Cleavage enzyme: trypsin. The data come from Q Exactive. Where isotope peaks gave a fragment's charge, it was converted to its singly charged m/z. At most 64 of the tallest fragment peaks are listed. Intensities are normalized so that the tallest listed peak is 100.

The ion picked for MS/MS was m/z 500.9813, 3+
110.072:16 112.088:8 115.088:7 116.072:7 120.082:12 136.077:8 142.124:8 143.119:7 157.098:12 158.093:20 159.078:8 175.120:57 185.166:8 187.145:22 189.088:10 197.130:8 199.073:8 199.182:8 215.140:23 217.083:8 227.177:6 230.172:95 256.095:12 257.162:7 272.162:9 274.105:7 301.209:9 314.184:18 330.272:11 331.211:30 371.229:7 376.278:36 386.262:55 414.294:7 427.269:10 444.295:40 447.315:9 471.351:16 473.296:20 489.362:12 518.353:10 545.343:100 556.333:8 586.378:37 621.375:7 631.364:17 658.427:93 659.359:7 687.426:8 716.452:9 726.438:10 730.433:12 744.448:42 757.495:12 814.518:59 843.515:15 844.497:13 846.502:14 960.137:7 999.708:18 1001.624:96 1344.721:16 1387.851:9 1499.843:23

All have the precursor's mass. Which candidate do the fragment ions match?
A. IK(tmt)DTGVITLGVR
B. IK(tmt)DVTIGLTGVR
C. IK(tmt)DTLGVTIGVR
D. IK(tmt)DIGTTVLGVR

A fits best. Tally of matched b and y ions: 13 for A, 6 for B, 9 for C and 6 for D.

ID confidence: 99%
Fragment annotation:
- y5, 545.343
- cleaved tag, 230.172
- y6, 658.427
- y8, 814.518
- y1, 175.120
- b5, 744.448
- y4, 444.295
- b3, 586.378
- y3, 331.211
- internal-IT, 215.140
- internal-IT-CO, 187.145
- y1-NH3, 158.093
- internal-K(tmt)D, 473.296
- y3-NH3, 314.184
- internal-K(tmt)DTG, 631.364
- b2, 471.351
- b6, 843.515
- y7, 757.495
- internal-DTG-H2O, 256.095
- internal-GV, 157.098
- b5-H2O, 726.438
- internal-DT-CO, 189.088
- y4-NH3, 427.269
- internal-TLG, 272.162
- y11, 1387.851
- a5, 716.452
- internal-IT-H2O, 197.130
- internal-TG, 159.078
- internal-DT, 217.083
- internal-DT-H2O, 199.073
- imm(R-NH3), 112.088
- b4, 687.426
- internal-DTG, 274.105
- internal-TGVI, 371.229
- y2-NH3, 257.162
- b2-H2O++, 227.177